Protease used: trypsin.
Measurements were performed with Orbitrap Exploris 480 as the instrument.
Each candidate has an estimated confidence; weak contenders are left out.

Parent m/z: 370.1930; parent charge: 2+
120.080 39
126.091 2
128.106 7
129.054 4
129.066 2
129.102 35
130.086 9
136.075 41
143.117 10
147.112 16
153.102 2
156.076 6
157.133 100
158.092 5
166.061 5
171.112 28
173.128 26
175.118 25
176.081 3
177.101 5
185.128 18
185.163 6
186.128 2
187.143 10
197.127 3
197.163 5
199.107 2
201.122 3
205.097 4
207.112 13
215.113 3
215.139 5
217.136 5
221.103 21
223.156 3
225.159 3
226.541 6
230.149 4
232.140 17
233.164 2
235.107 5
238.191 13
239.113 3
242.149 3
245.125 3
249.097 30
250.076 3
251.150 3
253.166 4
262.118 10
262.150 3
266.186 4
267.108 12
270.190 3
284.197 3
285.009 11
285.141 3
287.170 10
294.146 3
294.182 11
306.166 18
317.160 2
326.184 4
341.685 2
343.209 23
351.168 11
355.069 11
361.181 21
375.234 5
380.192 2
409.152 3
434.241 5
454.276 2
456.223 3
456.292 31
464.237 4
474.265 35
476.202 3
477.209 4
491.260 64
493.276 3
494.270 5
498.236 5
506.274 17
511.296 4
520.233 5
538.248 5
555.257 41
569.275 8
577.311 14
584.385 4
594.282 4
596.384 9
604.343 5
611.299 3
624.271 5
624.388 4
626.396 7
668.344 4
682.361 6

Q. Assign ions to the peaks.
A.
147.112,y1 +K
294.146,y2 +M[Oxidation]
351.168,y3 +G
498.236,y4 +F
555.257,y5 +G
668.344,y6 +L
185.128,b2 +AL
242.149,b3 +G
129.102,y1-H2O
130.086,y1-NH3
230.149,y2-CH4SO
287.170,y3-CH4SO
434.241,y4-CH4SO
491.260,y5-CH4SO
604.343,y6-CH4SO
157.133,a2
262.118,int(GFG)
409.152,int(GFGM[Oxidation])
120.080,Imm-F

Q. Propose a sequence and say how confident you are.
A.
1) ALGFGM[Oxidation]K - 99%